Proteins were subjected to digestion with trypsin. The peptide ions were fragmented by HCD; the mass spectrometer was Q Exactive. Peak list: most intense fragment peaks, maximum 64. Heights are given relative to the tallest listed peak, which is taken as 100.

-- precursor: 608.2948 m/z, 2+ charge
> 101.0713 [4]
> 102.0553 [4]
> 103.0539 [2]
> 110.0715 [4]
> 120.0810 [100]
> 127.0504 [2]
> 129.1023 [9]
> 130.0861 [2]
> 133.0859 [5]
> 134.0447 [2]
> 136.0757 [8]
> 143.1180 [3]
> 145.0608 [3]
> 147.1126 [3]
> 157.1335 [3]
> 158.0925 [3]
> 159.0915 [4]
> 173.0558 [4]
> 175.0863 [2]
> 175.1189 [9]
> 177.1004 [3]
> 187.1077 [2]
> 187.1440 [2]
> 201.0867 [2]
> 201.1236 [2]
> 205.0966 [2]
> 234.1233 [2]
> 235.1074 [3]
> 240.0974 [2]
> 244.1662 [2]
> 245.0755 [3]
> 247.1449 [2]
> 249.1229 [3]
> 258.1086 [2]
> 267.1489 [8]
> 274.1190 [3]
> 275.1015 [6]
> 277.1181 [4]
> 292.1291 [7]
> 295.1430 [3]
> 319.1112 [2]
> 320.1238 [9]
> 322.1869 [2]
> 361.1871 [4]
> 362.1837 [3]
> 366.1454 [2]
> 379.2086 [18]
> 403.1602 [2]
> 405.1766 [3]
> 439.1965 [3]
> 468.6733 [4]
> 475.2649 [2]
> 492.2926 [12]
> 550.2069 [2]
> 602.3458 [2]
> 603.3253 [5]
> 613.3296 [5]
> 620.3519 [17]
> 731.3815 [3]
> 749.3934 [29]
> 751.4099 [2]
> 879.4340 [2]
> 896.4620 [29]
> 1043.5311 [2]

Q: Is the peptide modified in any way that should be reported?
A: Yes, it is modified: deamidation on N1.

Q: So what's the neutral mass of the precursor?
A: 1214.575 Da [(m/z − 1.00728) × 2].

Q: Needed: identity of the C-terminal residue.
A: The residue is arginine (R).

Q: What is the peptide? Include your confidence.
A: N(+0.98)GFFEQIGFR (confident)

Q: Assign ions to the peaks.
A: 175.1189 [y1] | 322.1869 [y2] | 379.2086 [y3] | 492.2926 [y4] | 620.3519 [y5] | 749.3934 [y6] | 896.4620 [y7] | 1043.5311 [y8] | 173.0558 [b2] | 320.1238 [b3] | 158.0925 [y1-NH3] | 362.1837 [y3-NH3] | 475.2649 [y4-NH3] | 603.3253 [y5-NH3] | 731.3815 [y6-H2O] | 879.4340 [y7-NH3] | 145.0608 [a2] | 292.1291 [a3] | 177.1004 [int. GF-CO] | 205.0966 [int. GF] | 240.0974 [int. EQ-H2O] | 249.1229 [int. FE-CO] | 258.1086 [int. EQ] | 267.1489 [int. FF-CO] | 277.1181 [int. FE] | 295.1430 [int. FF] | 405.1766 [int. FEQ] | 101.0713 [Q immonium] | 102.0553 [E immonium] | 120.0810 [F immonium]

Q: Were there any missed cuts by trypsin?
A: No missed sites.

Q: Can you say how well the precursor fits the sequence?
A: The calculated m/z is 608.2933, so the error is +2.5 ppm.